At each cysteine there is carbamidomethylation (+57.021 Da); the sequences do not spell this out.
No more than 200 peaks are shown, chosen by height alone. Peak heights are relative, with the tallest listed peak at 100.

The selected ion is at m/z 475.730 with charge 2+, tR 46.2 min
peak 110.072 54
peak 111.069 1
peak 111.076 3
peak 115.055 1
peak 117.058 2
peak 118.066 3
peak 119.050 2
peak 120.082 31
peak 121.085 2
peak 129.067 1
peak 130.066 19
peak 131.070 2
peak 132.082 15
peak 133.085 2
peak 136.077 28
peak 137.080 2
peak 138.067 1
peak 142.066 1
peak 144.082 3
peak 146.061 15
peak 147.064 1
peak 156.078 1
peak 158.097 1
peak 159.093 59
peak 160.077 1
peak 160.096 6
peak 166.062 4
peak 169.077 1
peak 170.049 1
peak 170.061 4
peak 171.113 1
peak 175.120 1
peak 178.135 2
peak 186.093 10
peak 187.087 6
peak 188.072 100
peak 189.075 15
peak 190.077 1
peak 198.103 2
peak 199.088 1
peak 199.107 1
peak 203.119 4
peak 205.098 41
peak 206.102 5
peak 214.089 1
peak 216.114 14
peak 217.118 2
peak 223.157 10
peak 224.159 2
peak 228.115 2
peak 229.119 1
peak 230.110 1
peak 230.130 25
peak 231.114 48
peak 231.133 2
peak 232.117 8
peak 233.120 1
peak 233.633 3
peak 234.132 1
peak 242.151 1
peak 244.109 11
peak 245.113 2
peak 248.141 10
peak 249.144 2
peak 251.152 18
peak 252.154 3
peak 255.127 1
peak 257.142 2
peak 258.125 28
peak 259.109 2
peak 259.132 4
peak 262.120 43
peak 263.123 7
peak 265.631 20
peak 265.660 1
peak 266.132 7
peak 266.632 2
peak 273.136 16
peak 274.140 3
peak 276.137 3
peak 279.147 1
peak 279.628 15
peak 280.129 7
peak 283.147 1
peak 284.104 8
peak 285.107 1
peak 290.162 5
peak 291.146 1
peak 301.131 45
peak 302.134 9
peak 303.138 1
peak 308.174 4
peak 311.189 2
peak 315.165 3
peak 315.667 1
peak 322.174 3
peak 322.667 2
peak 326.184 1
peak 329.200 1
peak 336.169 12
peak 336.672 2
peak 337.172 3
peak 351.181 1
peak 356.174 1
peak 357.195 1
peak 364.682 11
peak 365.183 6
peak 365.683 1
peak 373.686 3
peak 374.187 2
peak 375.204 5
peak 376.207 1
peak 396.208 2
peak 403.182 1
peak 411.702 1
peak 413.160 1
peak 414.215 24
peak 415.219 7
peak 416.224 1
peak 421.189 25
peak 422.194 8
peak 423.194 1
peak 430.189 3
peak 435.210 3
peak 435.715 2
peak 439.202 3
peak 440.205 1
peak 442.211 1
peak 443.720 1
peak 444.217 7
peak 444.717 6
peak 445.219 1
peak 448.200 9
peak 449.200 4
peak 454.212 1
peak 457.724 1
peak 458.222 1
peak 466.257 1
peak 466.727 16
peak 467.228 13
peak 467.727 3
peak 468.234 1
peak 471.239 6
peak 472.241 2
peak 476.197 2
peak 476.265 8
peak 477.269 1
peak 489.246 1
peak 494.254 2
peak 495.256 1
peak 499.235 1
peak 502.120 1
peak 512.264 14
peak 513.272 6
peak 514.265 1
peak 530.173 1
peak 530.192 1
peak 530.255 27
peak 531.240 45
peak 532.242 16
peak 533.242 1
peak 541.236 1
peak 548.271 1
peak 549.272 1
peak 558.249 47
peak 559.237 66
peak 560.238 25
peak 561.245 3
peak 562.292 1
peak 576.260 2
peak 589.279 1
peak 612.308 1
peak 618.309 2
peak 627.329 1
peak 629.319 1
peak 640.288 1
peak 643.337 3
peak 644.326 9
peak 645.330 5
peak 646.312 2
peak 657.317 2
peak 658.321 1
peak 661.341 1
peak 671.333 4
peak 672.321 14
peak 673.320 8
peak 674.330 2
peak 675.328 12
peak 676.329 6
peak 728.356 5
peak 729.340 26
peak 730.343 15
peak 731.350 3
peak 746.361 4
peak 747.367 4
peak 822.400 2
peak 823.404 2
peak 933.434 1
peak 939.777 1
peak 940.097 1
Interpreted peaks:
205.098	y1
262.120	y2
375.204	y3
512.264	y4
675.328	y5
822.400	y6
411.702	y6^2
276.137	b2
439.202	b3
576.260	b4
746.361	b6
373.686	b6^2
187.087	y1-18
244.109	y2-18
357.195	y3-18
494.254	y4-18
258.125	b2-18
259.109	b2-17
421.189	b3-18
558.249	b4-18
559.237	b4-17
279.628	b4-18^2
671.333	b5-18
672.321	b5-17
336.169	b5-18^2
728.356	b6-18
729.340	b6-17
364.682	b6-18^2
248.141	a2
466.727	parent-18^2
171.113	int(LG)
223.157	int(HL-28)
251.152	int(HL)
273.136	int(YH-28)
301.131	int(YH)
308.174	int(HLG)
414.215	int(YHL)
448.200	int(FYH)
471.239	int(YHLG)
110.072	immonium H
120.082	immonium F
136.077	immonium Y
159.093	immonium W
111.076	immonium H isotope
121.085	immonium F isotope
137.080	immonium Y isotope
160.096	immonium W isotope
206.102	y1 isotope
224.159	int(HL-28) isotope
245.113	y2-18 isotope
249.144	a2 isotope
252.154	int(HL) isotope
263.123	y2 isotope
274.140	int(YH-28) isotope
280.129	b4-18^2 isotope
302.134	int(YH) isotope
303.138	int(YH) 2nd isotope
336.672	b5-18^2 isotope
365.183	b6-18^2 isotope
365.683	b6-18^2 2nd isotope
374.187	b6^2 isotope
376.207	y3 isotope
415.219	int(YHL) isotope
416.224	int(YHL) 2nd isotope
422.194	b3-18 isotope
423.194	b3-18 2nd isotope
440.205	b3 isotope
449.200	int(FYH) isotope
467.228	parent-18^2 isotope
467.727	parent-18^2 2nd isotope
472.241	int(YHLG) isotope
495.256	y4-18 isotope
513.272	y4 isotope
560.238	b4-17 isotope
561.245	b4-17 2nd isotope
673.320	b5-17 isotope
674.330	b5-17 2nd isotope
676.329	y5 isotope
730.343	b6-17 isotope
731.350	b6-17 2nd isotope
747.367	b6 isotope
Proposed sequence: QFYHLGW (90%)
Modified residues: none; Molecular formula: C48H59N11O10; Share of listed intensity explained: 62%; Species: Homo sapiens; Measured neutral mass: 949.445 Da; Order not shown by the fragments: none

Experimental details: The sample was taken from Homo sapiens. Fragmentation was carried out by HCD.